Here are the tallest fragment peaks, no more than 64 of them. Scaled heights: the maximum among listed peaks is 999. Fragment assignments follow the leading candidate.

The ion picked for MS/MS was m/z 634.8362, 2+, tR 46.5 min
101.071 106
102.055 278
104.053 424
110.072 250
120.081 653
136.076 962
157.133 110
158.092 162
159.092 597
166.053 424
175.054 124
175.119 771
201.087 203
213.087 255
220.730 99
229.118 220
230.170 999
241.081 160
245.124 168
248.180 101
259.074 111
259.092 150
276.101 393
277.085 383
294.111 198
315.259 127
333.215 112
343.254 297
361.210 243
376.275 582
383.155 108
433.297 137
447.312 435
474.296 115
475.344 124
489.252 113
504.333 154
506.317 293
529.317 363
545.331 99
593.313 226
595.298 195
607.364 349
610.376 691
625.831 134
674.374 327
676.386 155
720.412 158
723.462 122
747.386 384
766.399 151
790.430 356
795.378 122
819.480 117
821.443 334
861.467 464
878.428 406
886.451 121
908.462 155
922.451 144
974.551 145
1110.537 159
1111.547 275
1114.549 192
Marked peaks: 175.119 is y1+ +R, 595.298 is y4+ +FWS, 795.378 is y6+ +AE, 908.462 is y7+ +I, 361.210 is b1+ +(+229.16)-M, 474.296 is b2+ +I, 545.331 is b3+ +A, 674.374 is b4+ +E, 821.443 is b5+ +F, 158.092 is y1-NH3+, 245.124 is y2-NH3+, 333.215 is a1+, 625.831 is precursor-H2O++, 102.055 is Imm-E, 104.053 is Imm-M, 120.081 is Imm-F, 159.092 is Imm-W, 230.170 is intact tag
Proposed sequence: (+229.16)-MIAEFWSR (prob. 0.99)
Formula: C56[13C]4H90N13[15N]O14S; Monoisotopic mass: 1267.6586 Da; Precursor mass error: -0.6 ppm; Bond coverage: 6 of 7; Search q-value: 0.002; Neutral mass: 1267.658 Da

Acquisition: The sample analysed here came from Oceanidesulfovibrio marinus. Sample details: run type: fraction series; strain: CS1; material: cells. Enzyme used for proteolysis: trypsin. Instrument used: Q Exactive Plus. Fragmentation used: HCD.